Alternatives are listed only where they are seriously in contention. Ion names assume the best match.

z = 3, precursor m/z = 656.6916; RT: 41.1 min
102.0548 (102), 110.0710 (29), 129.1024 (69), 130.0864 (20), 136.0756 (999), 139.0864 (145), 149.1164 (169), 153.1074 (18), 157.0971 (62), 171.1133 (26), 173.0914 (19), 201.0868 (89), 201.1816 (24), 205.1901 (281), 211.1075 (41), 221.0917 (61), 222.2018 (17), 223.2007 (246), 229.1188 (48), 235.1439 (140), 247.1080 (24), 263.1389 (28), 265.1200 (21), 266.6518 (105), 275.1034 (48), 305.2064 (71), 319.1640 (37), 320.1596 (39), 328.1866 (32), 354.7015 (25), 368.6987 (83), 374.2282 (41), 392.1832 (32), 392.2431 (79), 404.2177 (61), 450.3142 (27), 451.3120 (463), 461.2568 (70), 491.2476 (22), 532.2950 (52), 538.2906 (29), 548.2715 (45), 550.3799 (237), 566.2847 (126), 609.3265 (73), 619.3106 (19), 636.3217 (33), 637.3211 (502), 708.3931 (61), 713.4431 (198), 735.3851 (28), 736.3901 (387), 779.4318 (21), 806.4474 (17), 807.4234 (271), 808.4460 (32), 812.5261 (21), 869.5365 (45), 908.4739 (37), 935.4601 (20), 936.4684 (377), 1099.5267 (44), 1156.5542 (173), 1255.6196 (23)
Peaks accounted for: imm(Y) (136.0756), b3 (637.3211), y1 (451.3120), b4 (736.3901), b6 (936.4684), b5 (807.4234), y2 (550.3799), y3 (713.4431), b8 (1156.5542), internal VY-CO (235.1439), b2 (566.2847), imm(E) (102.0548), internal AE (201.0868), b1 (392.2431), a3 (609.3265), internal GV-CO (129.1024), internal GV (157.0971), a4 (708.3931), internal YG (221.0917), y5 (869.5365), b2-H2O (548.2715), b7 (1099.5267), internal YGV (320.1596), a6 (908.4739), a2 (538.2906), internal VY (263.1389), b9 (1255.6196), a5 (779.4318), b3-H2O (619.3106), internal AE-CO (173.0914)
Top candidate: (itraq8)-SC(pam)AVAEYGVYVK(itraq8) [0.90]
Modified residues: an iTRAQ 8-plex tag on the N-terminus, propionamide on C2 and an iTRAQ 8-plex tag on K12 | Monoisotopic mass: 1967.0648 Da | Error: -6.0 ppm | Share of listed intensity explained: 71% | Bonds covered: 11 of 11 | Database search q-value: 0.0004 | Observed mass: 1967.053 Da | Residues whose order the peaks leave open: none

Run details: Sample organism: Capra hircus. Experimental condition: strain: Anhui white goat; material: ovary; itraq mix: prepubertal and pubertal ovaries. Digestion was done with trypsin. These spectra were measured on Q Exactive HF.